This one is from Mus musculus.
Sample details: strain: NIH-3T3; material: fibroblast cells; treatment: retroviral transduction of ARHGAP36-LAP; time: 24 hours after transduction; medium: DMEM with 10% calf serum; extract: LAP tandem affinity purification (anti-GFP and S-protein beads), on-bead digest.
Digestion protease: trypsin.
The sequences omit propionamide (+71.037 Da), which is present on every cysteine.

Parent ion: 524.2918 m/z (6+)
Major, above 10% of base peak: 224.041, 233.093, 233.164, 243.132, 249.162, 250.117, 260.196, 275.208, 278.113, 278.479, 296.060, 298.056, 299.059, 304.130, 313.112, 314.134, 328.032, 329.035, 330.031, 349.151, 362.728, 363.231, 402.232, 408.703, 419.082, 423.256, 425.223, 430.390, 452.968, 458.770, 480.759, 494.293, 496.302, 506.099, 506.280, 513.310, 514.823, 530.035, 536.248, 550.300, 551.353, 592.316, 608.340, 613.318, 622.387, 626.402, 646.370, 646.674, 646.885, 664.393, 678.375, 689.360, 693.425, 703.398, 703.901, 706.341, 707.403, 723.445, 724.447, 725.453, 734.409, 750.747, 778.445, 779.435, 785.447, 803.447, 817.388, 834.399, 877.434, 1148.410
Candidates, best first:
1) ALEVIRPAHILQEKEEQHQLAVNAYLK | fairly confident, 90%
Elemental formula: C141H230N40O41; Theoretical neutral mass: 3139.7142 Da; Error: -2.2 ppm; Backbone bonds with an ion: 7 of 26; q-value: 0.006; Protein match: Eukaryotic translation initiation factor 3 subunit A (Eif3a, P23116); Protein's organism: Mus musculus; Observed mass: 3139.707 Da; Order taken from the database: A1-Q19, L26-K27
Ions assigned: y(2) = 260.196, y(3) = 423.256, y(4) = 494.293, y(5) = 608.340, y(6) = 707.403, y(7) = 778.445, b(19)³⁺ = 750.747